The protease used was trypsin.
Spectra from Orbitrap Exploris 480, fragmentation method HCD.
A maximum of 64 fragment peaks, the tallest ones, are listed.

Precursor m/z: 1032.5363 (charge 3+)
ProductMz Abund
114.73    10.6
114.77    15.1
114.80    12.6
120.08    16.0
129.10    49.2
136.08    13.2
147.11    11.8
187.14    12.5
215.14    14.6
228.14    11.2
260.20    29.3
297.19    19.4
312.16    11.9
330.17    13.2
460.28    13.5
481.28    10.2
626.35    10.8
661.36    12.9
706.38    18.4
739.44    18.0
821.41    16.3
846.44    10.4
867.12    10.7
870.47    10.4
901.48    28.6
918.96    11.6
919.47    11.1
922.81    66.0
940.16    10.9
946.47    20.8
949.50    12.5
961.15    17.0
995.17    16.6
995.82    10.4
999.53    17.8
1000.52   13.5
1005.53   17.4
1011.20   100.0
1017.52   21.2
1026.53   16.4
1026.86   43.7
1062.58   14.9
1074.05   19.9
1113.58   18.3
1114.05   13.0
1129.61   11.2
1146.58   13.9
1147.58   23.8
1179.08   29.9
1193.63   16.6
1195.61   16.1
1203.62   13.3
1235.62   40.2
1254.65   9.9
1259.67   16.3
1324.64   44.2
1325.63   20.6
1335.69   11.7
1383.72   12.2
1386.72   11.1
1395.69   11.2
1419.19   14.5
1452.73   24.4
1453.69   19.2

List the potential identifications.
ITDPAKLMEFIEQEEKMLKDM(ox)VAEIK, probability 0.99

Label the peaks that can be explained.
1011.20 is precursor-CH4SO+++, 922.81 is y23+++, 129.10 is y1-H2O, 1026.86 is precursor-NH3+++, 1235.62 is y20++, 1179.08 is y19++, 260.20 is y2, 1017.52 is b17++, 1074.05 is b18++, 297.19 is internal-PAK, 706.38 is y6, 1113.58 is y18++, 739.44 is b7, 999.53 is b9, 961.15 is y24+++, 1193.63 is y10, 1026.53 is precursor-H2O+++, 1259.67 is b11, 821.41 is y7, 1195.61 is b20++, 120.08 is F immonium, 1062.58 is y9, 215.14 is b2, 1146.58 is b10, 460.28 is y4, 1203.62 is y20-CH4SO++, 330.17 is b3, 661.36 is y11++, 187.14 is a2, 949.50 is y8, 1383.72 is y23++, 312.16 is b3-H2O, 147.11 is y1, 918.96 is y15++, 626.35 is b6, 870.47 is b8